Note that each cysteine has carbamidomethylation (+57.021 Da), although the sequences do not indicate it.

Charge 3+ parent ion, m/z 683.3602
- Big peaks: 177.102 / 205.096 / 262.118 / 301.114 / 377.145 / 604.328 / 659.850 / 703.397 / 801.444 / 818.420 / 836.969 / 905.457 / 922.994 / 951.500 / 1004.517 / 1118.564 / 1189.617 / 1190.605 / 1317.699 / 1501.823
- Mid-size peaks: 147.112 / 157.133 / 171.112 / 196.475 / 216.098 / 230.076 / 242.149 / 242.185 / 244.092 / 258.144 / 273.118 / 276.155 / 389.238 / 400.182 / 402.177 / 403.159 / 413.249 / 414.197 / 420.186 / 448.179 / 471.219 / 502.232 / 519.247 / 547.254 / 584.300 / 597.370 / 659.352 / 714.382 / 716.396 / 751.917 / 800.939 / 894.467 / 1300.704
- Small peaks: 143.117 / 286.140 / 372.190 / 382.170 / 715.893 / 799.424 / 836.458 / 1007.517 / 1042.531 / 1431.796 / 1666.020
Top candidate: FGGDAVAIKANVSDVSQIEK
Match probability: 0.99
Runners-up: n/a
Elemental formula: C89H146N24O31
Calculated mass: 2047.0586 Da
Error: +0.1 ppm
Share of listed intensity explained: 66%
Bonds covered: 17 of 19
Precursor neutral mass: 2047.059 Da
Stretches of unproven order: F1-G2, S16-Q17
Labelled peaks:
143.117 AV-CO internal
147.112 y1
171.112 AV internal
177.102 a2
205.096 b2
216.098 SQ internal
230.076 GGD internal
242.149 QI internal
242.185 IK internal
244.092 GDA internal
258.144 y2-H2O
262.118 b3
276.155 y2
286.140 DAV internal
301.114 GGDA internal
377.145 b4
389.238 y3
413.249 KANV internal
420.186 a5
448.179 b5
547.254 b6
604.328 y5
659.352 y12²⁺
703.397 y6
715.893 y13²⁺
800.939 y15²⁺
818.420 y7
836.458 y16²⁺
905.457 y8
1004.517 y9
1118.564 y10
1189.617 y11
1317.699 y12
1501.823 y14

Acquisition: Sample organism: Sordaria macrospora. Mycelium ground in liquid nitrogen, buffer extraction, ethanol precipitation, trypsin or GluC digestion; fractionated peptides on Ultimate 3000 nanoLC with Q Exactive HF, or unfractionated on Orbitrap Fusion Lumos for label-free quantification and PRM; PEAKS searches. Conditions of this sample: strain: R19027 (wild type); genotype: wild type; genome: PRJNA391581; material: mycelium; time: 7 days; medium: BMM liquid medium; method: trypsin digestion, pH 8. Enzyme: trypsin.